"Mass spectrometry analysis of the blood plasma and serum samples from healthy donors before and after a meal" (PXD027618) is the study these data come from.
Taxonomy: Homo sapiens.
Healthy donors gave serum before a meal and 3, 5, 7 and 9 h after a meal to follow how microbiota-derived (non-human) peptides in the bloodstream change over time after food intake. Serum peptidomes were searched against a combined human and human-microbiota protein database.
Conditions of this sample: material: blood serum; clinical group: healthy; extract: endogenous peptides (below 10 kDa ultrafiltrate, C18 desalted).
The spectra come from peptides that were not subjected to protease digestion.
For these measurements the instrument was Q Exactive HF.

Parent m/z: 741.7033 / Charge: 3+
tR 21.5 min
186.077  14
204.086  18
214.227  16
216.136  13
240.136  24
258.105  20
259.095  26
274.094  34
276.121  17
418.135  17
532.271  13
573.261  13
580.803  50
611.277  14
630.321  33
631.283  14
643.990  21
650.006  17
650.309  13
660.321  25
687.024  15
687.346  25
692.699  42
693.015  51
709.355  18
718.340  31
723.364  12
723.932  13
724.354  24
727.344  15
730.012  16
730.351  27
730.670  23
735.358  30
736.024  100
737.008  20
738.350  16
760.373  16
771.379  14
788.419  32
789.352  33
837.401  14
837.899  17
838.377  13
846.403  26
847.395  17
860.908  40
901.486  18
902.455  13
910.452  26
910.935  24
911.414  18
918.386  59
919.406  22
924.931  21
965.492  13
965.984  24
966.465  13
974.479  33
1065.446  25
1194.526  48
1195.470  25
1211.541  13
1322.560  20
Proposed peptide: RGETESEEFEKLKQKQQE [firm, 99%]
Mods: none | Elemental formula: C93H151N27O36 | Precursor mass error: +3.0 ppm | Matched intensity: 44% | Backbone bonds with an ion: 11 of 17 | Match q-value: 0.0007 | Species: Homo sapiens | Observed mass: 2222.088 Da
Explained peaks: 736.024 is parent-NH3^3; 918.386 is b8; 1194.526 is b10; 789.352 is b7; 974.479 is b16^2; 788.419 is y6; 718.340 is b12^2; 259.095 is y2-NH3; 846.403 is b14^2; 910.452 is b15^2; 660.321 is b6; 1065.446 is b9; 965.984 is b16-NH3^2; 1322.560 is b11; 258.105 is y2-H2O; 709.355 is b12-H2O^2; 901.486 is y7; 837.899 is b14-NH3^2; 276.121 is y2; 837.401 is b14-H2O^2; 771.379 is y6-NH3; 532.271 is y4; 573.261 is b5; 965.492 is b16-H2O^2